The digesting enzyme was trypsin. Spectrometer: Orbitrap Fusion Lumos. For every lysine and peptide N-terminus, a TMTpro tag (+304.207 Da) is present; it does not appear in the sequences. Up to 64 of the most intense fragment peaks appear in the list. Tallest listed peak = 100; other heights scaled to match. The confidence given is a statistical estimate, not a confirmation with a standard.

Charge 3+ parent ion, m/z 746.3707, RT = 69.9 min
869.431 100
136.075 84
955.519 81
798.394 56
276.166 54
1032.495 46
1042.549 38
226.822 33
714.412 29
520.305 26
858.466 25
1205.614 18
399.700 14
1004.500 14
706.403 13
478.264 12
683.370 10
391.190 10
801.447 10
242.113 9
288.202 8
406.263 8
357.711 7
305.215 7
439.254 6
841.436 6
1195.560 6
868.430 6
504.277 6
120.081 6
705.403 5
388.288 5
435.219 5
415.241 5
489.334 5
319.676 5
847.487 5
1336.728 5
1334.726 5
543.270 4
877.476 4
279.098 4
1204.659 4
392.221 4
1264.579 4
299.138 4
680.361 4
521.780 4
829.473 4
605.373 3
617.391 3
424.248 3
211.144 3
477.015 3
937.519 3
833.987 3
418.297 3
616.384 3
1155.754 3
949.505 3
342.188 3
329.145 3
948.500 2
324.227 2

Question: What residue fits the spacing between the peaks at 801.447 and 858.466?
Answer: Observed 57.019, residue mass 57.021, matched to glycine (G).

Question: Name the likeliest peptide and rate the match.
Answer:
  TNYDAYYSPGSPLLDTR, 99%

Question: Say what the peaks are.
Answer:
136.08 → imm. Y
211.14 → int(PL)
242.11 → int(SPG)
276.17 → y2
279.10 → int(YD)
305.22 → whole tag
324.23 → int(PLL)
329.15 → int(SPGS)
357.71 → y6^2+
391.19 → y3
392.22 → y7-H2O^2+
406.26 → b1
439.25 → int(PLLD)
478.26 → y9^2+
504.28 → y4
520.31 → b2
521.78 → y10^2+
683.37 → b3
714.41 → y6
798.39 → b4
801.45 → y7
841.44 → y8-NH3
858.47 → y8
869.43 → b5
955.52 → y9
1004.50 → a6
1032.50 → b6
1042.55 → y10
1195.56 → b7
1205.61 → y11
1264.58 → b8-H2O

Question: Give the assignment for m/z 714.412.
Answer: m/z 714.412 = y6; the last 6 residues (PLLDTR), charge 1+.